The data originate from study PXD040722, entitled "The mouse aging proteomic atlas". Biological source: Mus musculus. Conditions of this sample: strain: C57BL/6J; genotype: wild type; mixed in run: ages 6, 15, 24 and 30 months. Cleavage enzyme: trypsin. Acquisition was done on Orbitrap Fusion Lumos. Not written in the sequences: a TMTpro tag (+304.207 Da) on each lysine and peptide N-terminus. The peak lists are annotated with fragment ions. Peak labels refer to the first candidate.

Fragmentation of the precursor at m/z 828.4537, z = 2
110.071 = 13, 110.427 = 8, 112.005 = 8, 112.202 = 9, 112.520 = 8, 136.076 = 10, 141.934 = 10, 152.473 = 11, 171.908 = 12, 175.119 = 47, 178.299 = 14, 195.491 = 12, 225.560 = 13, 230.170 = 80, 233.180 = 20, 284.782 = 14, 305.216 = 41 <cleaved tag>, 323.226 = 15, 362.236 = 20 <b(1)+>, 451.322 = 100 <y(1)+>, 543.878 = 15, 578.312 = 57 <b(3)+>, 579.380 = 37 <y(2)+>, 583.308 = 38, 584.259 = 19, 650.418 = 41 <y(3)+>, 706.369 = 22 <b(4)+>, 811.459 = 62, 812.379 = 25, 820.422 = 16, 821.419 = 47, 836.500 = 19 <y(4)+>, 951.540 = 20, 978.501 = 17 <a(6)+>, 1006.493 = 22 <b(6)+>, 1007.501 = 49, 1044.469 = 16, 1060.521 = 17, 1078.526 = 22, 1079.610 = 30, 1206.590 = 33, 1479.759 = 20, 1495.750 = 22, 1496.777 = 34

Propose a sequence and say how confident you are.
* GTDQNWAQK: 99%

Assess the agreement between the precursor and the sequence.
Using the theoretical m/z of 828.4535, one obtains an error of +0.3 ppm.